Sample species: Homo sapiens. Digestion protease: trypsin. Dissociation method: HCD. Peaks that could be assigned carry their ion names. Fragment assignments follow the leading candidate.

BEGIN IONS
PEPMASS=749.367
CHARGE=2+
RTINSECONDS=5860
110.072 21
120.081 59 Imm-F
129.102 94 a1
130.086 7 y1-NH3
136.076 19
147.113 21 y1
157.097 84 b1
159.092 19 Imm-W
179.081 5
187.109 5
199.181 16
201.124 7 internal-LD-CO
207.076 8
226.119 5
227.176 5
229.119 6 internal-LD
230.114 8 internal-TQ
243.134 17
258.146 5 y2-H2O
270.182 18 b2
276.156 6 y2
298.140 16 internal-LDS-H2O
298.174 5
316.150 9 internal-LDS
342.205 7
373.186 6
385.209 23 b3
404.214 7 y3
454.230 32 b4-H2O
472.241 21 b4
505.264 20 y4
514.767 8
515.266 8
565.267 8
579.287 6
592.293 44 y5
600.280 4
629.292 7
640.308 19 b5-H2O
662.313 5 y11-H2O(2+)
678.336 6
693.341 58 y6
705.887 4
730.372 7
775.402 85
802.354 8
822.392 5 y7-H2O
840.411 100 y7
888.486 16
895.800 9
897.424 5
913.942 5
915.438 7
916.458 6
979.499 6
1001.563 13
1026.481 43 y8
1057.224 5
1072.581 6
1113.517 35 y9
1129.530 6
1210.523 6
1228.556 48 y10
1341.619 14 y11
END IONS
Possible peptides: {"[+43.0058]-LLDSWFTSTQEK": "99%"}
Calculated monoisotopic mass: 1496.7147 Da; Matched intensity: 70%; Bond coverage: 11 of 11; Order taken from the database: none